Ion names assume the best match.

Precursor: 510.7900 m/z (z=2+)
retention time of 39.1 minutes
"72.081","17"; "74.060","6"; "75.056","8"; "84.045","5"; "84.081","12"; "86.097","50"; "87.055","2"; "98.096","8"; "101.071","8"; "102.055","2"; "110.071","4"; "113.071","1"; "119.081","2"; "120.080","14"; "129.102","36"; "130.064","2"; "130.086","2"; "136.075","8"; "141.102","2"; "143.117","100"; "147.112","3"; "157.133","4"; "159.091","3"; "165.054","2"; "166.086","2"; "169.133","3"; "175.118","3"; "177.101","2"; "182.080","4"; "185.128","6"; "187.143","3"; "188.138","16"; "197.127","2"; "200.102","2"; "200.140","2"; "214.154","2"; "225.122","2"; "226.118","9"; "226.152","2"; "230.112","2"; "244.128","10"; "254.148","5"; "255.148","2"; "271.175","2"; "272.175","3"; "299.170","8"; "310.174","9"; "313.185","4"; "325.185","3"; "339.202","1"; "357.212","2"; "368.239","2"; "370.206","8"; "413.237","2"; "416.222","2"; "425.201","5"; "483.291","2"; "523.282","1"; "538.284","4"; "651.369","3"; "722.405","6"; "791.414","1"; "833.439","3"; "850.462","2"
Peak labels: 147.112 -> y1, 310.174 -> y2, 538.284 -> y4, 651.369 -> y5, 370.206 -> b4, 483.291 -> b5, 129.102 -> y1-18, 130.086 -> y1-17, 101.071 -> a2, 214.154 -> a3, 313.185 -> int(ALQ), 84.045 -> Q-17 immonium, 84.081 -> K-17 immonium, 86.097 -> L/I immonium, 136.075 -> Y immonium
Top hit: GALQLDLYK (possible)

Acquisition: Runs compare knockout and wild-type samples across two acquisition batches. The later batch pairs liver and lung samples from individual knockout and wild-type animals; the earlier batch splits samples into H and L groups. Experimental condition: material: liver. The protease here was trypsin. How were the ions fragmented? By HCD.